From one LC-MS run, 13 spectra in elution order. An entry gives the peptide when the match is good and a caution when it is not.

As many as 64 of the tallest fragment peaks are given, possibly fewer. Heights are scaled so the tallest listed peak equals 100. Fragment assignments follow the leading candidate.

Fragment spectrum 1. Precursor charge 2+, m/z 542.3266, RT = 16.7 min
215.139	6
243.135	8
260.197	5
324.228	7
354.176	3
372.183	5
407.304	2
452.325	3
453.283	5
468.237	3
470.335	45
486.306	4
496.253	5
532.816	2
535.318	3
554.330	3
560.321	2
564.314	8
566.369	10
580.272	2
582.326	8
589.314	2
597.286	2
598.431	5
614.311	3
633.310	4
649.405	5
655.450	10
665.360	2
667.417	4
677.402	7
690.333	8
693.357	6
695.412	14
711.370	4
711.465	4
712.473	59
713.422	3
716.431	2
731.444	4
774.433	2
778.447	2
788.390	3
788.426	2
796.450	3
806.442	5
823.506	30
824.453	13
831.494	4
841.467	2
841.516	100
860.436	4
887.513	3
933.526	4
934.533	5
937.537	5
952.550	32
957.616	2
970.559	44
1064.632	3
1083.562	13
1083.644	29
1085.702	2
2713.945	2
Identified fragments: 215.139 a2 | 243.135 b2 | 260.197 y2 | 324.228 int PLL | 452.325 y4-H2O | 470.335 y4 | 597.286 b6-NH3 | 598.431 y5 | 614.311 b6 | 655.450 y6 | 693.357 b7-H2O | 711.370 b7 | 712.473 y7 | 806.442 b8-H2O | 823.506 y8-H2O | 824.453 b8 | 841.516 y8 | 937.537 b9 | 952.550 y9-H2O | 970.559 y9 | 1083.644 p
Peptide: LEEGGKPLLK
Chance of being right: 0.99
Theoretical neutral mass: 1082.6336 Da; Mass error: +4.7 ppm; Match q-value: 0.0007; Order not fixed by the main ion series: none

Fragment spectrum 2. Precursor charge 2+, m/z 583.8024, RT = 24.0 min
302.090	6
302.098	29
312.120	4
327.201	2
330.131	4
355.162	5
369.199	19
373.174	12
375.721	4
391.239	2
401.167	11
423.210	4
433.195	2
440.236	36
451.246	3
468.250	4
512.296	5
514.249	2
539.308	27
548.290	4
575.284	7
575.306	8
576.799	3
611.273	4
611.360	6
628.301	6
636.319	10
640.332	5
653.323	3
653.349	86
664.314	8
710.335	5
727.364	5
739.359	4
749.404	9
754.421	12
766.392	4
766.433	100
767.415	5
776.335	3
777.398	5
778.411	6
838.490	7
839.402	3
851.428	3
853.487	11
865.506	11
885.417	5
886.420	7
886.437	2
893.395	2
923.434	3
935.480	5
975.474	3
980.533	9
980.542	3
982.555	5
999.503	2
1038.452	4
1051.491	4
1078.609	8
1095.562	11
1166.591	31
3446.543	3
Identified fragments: 302.098 b3 | 327.201 int VLN | 330.131 int DDV | 369.199 y3 | 373.174 a4 | 401.167 b4 | 423.210 y4-NH3 | 440.236 y4 | 514.249 b5 | 539.308 y5 | 548.290 y10++ | 575.284 p-NH3++ | 611.273 b6-NH3 | 628.301 b6 | 636.319 y6-NH3 | 653.349 y6 | 710.335 b7-NH3 | 727.364 b7 | 749.404 y7-NH3 | 766.433 y7 | 865.506 y8 | 980.533 y9 | 1095.562 y10 | 1166.591 p
Peptide: ADDVLNVAGHR
Chance of being right: 0.99
Theoretical neutral mass: 1165.5840 Da; Mass error: +5.4 ppm; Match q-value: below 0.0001; Order not fixed by the main ion series: G9-R11

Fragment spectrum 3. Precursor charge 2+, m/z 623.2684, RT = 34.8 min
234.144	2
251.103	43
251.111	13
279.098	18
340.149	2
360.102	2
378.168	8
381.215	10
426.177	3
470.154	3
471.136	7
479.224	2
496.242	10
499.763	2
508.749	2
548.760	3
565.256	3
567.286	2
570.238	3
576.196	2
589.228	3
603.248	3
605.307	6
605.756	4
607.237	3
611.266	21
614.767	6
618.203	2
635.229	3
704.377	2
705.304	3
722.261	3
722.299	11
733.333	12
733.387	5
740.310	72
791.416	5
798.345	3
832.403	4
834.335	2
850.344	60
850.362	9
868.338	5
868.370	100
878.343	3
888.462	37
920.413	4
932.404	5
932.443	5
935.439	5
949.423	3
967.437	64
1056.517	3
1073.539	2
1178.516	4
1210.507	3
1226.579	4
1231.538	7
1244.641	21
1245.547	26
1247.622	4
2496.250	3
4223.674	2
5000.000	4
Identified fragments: 234.144 y2 | 251.103 a2 | 279.098 b2 | 360.102 int EDD | 378.168 b3 | 381.215 y3 | 426.177 y7-NH3++ | 496.242 y4 | 611.266 y5 | 722.299 y6-H2O | 740.310 y6 | 850.362 y7-H2O | 868.370 y7 | 949.423 y8-H2O | 967.437 y8
Peptide: DYVQEDDFSK
Chance of being right: 0.99
Theoretical neutral mass: 1244.5197 Da; Mass error: +2.0 ppm; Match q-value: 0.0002; Order not fixed by the main ion series: D1-Y2, S9-K10

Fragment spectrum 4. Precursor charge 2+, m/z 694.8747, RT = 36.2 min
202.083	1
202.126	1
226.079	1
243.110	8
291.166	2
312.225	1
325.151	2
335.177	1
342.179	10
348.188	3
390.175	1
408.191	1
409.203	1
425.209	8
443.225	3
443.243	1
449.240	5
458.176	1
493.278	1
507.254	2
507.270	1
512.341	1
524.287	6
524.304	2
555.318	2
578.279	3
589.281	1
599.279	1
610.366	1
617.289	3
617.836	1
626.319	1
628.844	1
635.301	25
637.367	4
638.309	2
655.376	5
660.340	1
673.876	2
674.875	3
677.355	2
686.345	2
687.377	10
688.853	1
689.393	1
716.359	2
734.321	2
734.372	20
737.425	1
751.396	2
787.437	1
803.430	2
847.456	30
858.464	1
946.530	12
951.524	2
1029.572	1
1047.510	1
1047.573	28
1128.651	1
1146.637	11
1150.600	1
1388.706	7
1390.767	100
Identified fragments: 202.083 int GSG | 226.079 b2-NH3 | 243.110 b2 | 291.166 y3 | 325.151 b3-NH3 | 342.179 b3 | 348.188 y4 | 425.209 b4-H2O | 443.225 b4 | 449.240 y5 | 524.287 y11++ | 578.279 y6 | 617.289 y7-H2O | 628.844 y13-H2O++ | 635.301 y7 | 637.367 b6-H2O | 655.376 b6 | 716.359 y8-H2O | 734.372 y8 | 737.425 b7-NH3 | 847.456 y9 | 946.530 y10 | 1029.572 y11-H2O | 1047.573 y11 | 1146.637 y12
Peptide: NQVTVLVGETGSGK
Chance of being right: 0.99
Theoretical neutral mass: 1387.7307 Da; Mass error: +3.0 ppm; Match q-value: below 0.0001; Order not fixed by the main ion series: N1-Q2, S12-K14

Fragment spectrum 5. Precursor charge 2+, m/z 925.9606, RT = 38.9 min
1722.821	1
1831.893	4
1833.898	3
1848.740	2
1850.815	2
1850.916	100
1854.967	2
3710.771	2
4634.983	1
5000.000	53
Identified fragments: 1850.916 p
Peptide: SNAEFDKNAIEDELKK
Chance of being right: 0.30
Not ruled out: SNAEFDKNAIEDEIKK (prob. 0.30); another sequence or form (prob. 0.40)

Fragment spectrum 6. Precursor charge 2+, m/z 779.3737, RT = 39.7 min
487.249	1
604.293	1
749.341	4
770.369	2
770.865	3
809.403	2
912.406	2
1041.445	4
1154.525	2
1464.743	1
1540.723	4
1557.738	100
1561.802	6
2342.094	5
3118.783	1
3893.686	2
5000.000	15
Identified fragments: 487.249 b4 | 749.341 b6 | 770.369 p-H2O++ | 770.865 p-NH3++ | 809.403 y6 | 912.406 b7 | 1041.445 b8 | 1154.525 b9 | 1557.738 p
Peptide: RAC(+57.02)VFDYELQEK
Chance of being right: 0.90
Theoretical neutral mass: 1556.7293 Da; Mass error: +2.3 ppm; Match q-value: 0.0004; Order not fixed by the main ion series: R1-V4, F5-D6, Q10-K12

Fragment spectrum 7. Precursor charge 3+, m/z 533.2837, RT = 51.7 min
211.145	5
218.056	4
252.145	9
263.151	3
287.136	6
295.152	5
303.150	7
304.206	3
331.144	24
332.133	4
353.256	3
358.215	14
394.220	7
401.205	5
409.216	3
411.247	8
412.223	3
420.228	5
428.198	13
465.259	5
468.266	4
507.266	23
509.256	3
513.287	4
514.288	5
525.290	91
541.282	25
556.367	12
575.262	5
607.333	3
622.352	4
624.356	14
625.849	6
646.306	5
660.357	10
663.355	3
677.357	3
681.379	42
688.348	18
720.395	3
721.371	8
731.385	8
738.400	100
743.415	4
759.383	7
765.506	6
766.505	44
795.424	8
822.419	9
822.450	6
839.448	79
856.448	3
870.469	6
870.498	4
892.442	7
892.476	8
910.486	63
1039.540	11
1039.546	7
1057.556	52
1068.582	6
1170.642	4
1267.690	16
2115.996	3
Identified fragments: 211.145 int IP | 218.056 b2 | 263.151 y5++ | 287.136 int ATGG | 295.152 y2-NH3 | 303.150 a3 | 331.144 b3 | 358.215 int PIF | 394.220 y3-NH3 | 411.247 y3 | 420.228 y9++ | 428.198 b4 | 468.266 y4 | 513.287 a5 | 525.290 y5 | 541.282 b5 | 607.333 y6-NH3 | 624.356 y6 | 660.357 a6 | 681.379 y7 | 688.348 b6 | 721.371 y8-NH3 | 738.400 y8 | 759.383 b7 | 822.419 y9-NH3 | 839.448 y9 | 892.476 y10-H2O | 910.486 y10 | 1039.546 y11-H2O | 1057.556 y11 | 1170.642 y12 | 1267.690 y13
Peptide: C(+57.02)GIPIFATGGVGGVHR
Chance of being right: 0.99
Theoretical neutral mass: 1596.8195 Da; Mass error: +6.1 ppm; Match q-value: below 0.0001; Order not fixed by the main ion series: C1-G2, V14-R16

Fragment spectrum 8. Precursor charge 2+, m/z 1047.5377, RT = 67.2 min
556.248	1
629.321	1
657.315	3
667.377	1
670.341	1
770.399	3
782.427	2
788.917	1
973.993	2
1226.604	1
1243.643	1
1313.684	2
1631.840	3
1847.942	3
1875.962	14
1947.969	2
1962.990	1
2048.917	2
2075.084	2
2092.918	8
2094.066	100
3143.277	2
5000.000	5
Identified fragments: 629.321 a6 | 657.315 b6 | 770.399 b7 | 1631.840 y14 | 1875.962 y16 | 1947.969 b17 | 2094.066 p
Peptide: FAPFGHLVDDEVEIQHLK
Chance of being right: 0.90
Theoretical neutral mass: 2093.0582 Da; Mass error: +1.3 ppm; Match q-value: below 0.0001; Order not fixed by the main ion series: F1-A2, P3-F4, G5-H6, V8-L17

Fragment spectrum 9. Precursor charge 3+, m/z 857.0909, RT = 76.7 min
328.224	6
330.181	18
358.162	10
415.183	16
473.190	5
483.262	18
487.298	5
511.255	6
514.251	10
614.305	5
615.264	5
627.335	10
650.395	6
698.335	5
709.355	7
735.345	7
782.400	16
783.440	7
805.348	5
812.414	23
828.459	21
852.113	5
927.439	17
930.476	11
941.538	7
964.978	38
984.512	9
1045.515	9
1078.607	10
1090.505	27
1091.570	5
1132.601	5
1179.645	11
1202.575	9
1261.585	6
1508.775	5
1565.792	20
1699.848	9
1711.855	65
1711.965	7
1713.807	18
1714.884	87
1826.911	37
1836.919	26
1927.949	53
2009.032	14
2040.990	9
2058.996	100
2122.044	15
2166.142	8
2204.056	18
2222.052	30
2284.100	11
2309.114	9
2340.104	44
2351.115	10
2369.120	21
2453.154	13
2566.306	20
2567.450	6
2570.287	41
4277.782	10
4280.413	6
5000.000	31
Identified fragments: 330.181 b3-H2O | 483.262 a4 | 511.255 b4 | 828.459 y9 | 941.538 y10 | 1078.607 y11 | 1179.645 y12 | 1508.775 y15 | 1565.792 y16 | 1826.911 y18 | 1927.949 y19 | 2040.990 y20-H2O | 2058.996 y20 | 2204.056 y21-H2O | 2222.052 y21 | 2351.115 y22-H2O | 2369.120 y22
Peptide: ISFYMTNFGEEATHIGSAAALNPK
Chance of being right: 0.90
Theoretical neutral mass: 2568.2319 Da; Mass error: +7.4 ppm; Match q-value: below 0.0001; Order not fixed by the main ion series: I1-S2, N7-F8, E10-A12, G16-K24

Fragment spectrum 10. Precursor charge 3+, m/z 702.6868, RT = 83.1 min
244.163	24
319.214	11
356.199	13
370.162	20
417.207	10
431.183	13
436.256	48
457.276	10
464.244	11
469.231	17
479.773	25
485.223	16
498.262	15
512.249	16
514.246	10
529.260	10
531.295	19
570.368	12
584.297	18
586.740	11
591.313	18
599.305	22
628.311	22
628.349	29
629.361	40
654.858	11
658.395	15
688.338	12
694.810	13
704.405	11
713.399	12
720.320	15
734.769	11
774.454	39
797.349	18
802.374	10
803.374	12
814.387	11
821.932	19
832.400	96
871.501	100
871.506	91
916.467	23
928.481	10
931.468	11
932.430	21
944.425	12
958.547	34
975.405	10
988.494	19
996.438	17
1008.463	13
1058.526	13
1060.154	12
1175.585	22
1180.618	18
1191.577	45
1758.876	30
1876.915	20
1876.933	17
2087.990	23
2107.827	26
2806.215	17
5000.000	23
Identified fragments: 244.163 y2 | 436.256 y8++ | 457.276 y4 | 479.773 y9++ | 485.223 int PGGC(+57.02)L | 570.368 y5 | 628.349 int PGFLNV | 774.454 y7 | 814.387 b8-H2O | 832.400 b8 | 871.506 y8 | 931.468 b9 | 958.547 y9 | 988.494 b10 | 1175.585 y11 | 1758.876 y17
Peptide: LSFPGGC(+57.02)LVGC(+57.02)SPGFLNVPK
Chance of being right: 0.99
Theoretical neutral mass: 2105.0438 Da; Mass error: -2.5 ppm; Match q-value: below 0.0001; Order not fixed by the main ion series: L1-F3, P4-L8, G14-F15, N17-V18, P19-K20

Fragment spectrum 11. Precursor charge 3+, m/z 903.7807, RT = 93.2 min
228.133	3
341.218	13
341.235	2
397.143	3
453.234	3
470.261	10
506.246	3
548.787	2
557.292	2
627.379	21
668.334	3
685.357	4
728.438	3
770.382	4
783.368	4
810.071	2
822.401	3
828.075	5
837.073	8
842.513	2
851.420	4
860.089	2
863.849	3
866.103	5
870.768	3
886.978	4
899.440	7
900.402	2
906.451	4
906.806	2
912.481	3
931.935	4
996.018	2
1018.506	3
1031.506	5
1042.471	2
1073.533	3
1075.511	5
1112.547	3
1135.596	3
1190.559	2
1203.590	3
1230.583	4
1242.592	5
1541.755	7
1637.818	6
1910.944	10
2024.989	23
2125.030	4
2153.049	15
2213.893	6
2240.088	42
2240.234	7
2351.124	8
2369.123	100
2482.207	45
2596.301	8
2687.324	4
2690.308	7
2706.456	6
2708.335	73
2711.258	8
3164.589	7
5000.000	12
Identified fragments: 228.133 b2 | 341.218 b3 | 453.234 b4-NH3 | 470.261 b4 | 557.292 b5 | 627.379 y5 | 668.334 b6-NH3 | 685.357 b6 | 728.438 y6 | 828.075 y20+++ | 899.440 y14++ | 912.481 b8 | 1637.818 y13 | 1910.944 y15 | 2024.989 y16 | 2153.049 y17 | 2240.088 y18 | 2351.124 y19-H2O | 2369.123 y19 | 2482.207 y20
Peptide: NLIESQNIC(+57.02)DFFHYSITPIEIR
Chance of being right: 0.90
Theoretical neutral mass: 2708.3268 Da; Mass error: -2.4 ppm; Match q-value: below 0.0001; Order not fixed by the main ion series: N1-L2, D10-I16, P18-R22

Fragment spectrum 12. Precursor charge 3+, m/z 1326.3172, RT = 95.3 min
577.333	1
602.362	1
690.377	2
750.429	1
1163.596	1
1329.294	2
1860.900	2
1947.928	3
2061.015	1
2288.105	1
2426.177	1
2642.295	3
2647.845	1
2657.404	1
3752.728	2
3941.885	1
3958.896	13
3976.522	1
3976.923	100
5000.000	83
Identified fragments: 602.362 b5 | 690.377 y6 | 1163.596 y11 | 1860.900 y18 | 1947.928 y19 | 2061.015 y20 | 2288.105 b20 | 2426.177 y23 | 3976.923 p
Peptide: ILFEVFQNDMSQVHDLLSNGPNTDVDSASLNTLQSK
Chance of being right: 0.60
Not ruled out: another sequence or form (prob. 0.40)

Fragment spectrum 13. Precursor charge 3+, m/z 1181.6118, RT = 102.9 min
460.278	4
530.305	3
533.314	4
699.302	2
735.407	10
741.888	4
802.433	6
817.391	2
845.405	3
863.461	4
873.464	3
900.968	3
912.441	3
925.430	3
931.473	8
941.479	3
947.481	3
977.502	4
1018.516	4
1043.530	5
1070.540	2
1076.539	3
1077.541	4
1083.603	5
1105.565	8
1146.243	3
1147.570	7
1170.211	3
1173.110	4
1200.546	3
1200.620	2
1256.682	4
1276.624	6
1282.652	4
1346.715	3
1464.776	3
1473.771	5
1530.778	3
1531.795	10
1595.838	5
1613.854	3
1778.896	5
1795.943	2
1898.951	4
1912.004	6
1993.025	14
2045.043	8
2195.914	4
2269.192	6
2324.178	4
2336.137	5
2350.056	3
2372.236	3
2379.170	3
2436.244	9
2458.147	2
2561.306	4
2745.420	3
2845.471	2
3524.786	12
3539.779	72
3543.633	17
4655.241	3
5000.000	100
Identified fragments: 460.278 y4 | 735.407 y7 | 741.888 b14++ | 863.461 y8 | 941.479 b18-NH3++ | 977.502 b9 | 1105.565 y10 | 1200.620 y11-H2O | 1464.776 b14-H2O | 1531.795 y15 | 1898.951 b18
Peptide: IRYGTGSLEGYVSVDTVTIGGAKIQNQGFAEAIK
Chance of being right: 0.90
Theoretical neutral mass: 3541.8417 Da; Mass error: -7.9 ppm; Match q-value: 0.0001; Order not fixed by the main ion series: I1-E9, G10-V14, D15-T18, G20-I24, Q25-N26, G28-A30, E31-K34

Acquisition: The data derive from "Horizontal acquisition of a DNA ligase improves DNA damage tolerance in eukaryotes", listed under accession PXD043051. Species sampled: Adineta vaga. The sample: material: whole animal soluble protein extract. Digestion was done with trypsin. Instrument | timsTOF Pro.